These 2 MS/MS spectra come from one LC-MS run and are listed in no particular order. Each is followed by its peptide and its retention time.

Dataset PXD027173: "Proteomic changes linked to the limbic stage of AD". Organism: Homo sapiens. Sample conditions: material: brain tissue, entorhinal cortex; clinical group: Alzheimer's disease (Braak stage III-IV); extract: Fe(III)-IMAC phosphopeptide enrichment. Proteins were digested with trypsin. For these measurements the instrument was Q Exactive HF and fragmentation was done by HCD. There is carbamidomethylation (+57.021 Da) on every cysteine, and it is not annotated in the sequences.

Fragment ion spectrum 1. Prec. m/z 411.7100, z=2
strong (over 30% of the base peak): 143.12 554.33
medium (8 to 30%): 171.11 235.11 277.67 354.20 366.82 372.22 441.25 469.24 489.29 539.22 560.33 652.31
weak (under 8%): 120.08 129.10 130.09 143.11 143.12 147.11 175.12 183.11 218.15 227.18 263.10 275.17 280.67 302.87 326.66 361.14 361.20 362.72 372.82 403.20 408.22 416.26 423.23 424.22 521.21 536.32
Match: GLLS(+79.97)PGAK
Posterior probability: 0.99
Peak annotations:
143.12  a2
554.33  y6-H3PO4
372.22  y4
171.11  b2
652.31  y6
441.25  y5-H3PO4
539.22  y5
277.67  y6-H3PO4(2+)
326.66  y6(2+)
129.10  y1-H2O
218.15  y2
362.72  precursor-H3PO4(2+)
275.17  y3
147.11  y1
521.21  y5-H2O
130.09  y1-NH3
227.18  internal-LL
RT: 61.4 min

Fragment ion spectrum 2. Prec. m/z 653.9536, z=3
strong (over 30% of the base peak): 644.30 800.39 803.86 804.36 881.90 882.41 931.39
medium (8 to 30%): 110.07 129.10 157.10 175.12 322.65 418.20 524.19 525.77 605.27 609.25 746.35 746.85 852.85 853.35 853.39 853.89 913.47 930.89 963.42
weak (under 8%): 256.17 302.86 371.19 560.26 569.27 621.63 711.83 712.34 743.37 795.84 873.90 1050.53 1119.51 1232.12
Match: VGVDS(+79.97)DQEHLGVPENER
Posterior probability: 0.99
Peak annotations:
644.30  y5
804.36  y14-H3PO4(2+) M+1
882.41  y16-H3PO4(2+) M+1
803.86  y14-H3PO4(2+)
800.39  y7
881.90  y16-H3PO4(2+)
931.39  y16(2+) M+1
129.10  a2
157.10  b2
930.89  y16(2+)
853.89  y15-H3PO4(2+) M+1
746.85  y13-H3PO4(2+) M+1
322.65  y5(2+)
913.47  y8
746.35  y13-H3PO4(2+)
853.39  y15-H3PO4(2+)
853.35  y14(2+) M+1
524.19  b9(2+)
852.85  y14(2+)
110.07  Imm-H
525.77  y9(2+)
175.12  y1
609.25  b11(2+)
418.20  y3
371.19  b4
1119.51  b11-H3PO4
256.17  b3
1050.53  y9
712.34  y12(2+) M+1
711.83  y12(2+)
743.37  y6
560.26  b11-H3PO4(2+)
RT: 68.9 min